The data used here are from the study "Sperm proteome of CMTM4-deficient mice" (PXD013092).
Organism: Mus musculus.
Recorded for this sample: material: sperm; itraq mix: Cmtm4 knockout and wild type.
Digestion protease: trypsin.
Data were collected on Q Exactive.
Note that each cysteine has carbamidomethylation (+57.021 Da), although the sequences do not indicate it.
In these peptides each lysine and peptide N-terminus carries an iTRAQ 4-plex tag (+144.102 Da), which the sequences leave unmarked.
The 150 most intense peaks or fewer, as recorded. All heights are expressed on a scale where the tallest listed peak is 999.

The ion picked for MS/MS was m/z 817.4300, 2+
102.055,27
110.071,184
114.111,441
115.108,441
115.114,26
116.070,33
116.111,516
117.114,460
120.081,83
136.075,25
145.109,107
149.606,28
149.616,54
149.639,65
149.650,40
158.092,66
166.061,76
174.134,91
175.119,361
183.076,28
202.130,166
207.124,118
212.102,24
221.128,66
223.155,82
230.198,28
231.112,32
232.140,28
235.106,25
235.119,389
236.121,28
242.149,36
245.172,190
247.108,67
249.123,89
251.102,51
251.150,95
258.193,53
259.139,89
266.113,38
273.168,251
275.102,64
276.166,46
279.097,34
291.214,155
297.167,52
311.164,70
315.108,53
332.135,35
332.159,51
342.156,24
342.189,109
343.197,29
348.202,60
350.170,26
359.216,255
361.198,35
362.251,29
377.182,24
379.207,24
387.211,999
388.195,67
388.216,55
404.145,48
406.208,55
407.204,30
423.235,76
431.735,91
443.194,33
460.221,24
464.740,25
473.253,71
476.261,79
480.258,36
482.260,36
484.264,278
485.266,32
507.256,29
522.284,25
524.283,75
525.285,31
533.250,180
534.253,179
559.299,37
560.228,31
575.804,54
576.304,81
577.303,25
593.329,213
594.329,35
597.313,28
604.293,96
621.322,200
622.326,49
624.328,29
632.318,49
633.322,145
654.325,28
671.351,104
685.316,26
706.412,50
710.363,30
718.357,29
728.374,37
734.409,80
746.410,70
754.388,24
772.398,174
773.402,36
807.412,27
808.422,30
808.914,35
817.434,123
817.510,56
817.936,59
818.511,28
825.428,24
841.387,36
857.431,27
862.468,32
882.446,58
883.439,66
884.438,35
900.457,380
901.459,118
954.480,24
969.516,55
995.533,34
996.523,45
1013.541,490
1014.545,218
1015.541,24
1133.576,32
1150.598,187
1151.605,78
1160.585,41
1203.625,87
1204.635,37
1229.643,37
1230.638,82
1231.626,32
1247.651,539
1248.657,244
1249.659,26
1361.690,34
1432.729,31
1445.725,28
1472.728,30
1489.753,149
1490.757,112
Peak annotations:
110.071	H immonium
114.111	tag reporter
115.108	tag reporter
115.114	tag reporter
116.111	tag reporter
117.114	tag reporter
120.081	F immonium
145.109	cleaved tag
158.092	y1-NH3
174.134	a1
175.119	y1
202.130	b1
207.124	internal PH-CO
212.102	internal NP
221.128	internal TF-CO
223.155	internal HL-CO
231.112	internal TF-H2O
235.119	internal PH
236.121	internal PH 13C
242.149	internal LQ
245.172	a2
249.123	internal TF
251.150	internal HL
259.139	y2-NH3
273.168	b2
276.166	y2
332.159	internal TFT-H2O
343.197	internal LQT
348.202	internal PHL
350.170	internal TFT
359.216	a3
377.182	internal QTF
379.207	internal HLQ
387.211	b3
388.216	b3 13C
406.208	y3-NH3
423.235	y3
431.735	b7++
473.253	b8-H2O++
476.261	internal PHLQ
480.258	internal HLQT
482.260	b8++
484.264	b4
485.266	b4 13C
507.256	y4-NH3
524.283	y4
525.285	y4 13C
575.804	y9++
593.329	a5
594.329	a5 13C
597.313	b10-H2O++
604.293	b5-NH3
621.322	b5
622.326	b5 13C
624.328	y10++
654.325	y5-NH3
671.351	y5
706.412	a6
734.409	b6
754.388	y6-H2O
772.398	y6
773.402	y6 13C
808.422	precursor-H2O++
808.914	precursor-NH3++
817.434	precursor++
817.936	precursor++ 13C
862.468	b7
882.446	y7-H2O
883.439	y7-NH3
884.438	y7-NH3 13C
900.457	y7
901.459	y7 13C
995.533	y8-H2O
996.523	y8-NH3
1013.541	y8
1014.545	y8 13C
1015.541	y8 13C2
1133.576	y9-NH3
1150.598	y9
1151.605	y9 13C
1229.643	y10-H2O
1247.651	y10
1248.657	y10 13C
1249.659	y10 13C2
1361.690	y11
1432.729	y12
Top candidate: GANPHLQTFTFTR - high, 99%
Mods: only the fixed ones; Calculated monoisotopic mass: 1632.8494 Da; Precursor error: -2.4 ppm; Share of listed intensity explained: 77%; Bond coverage: 12 of 12; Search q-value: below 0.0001; Order not shown by the fragments: none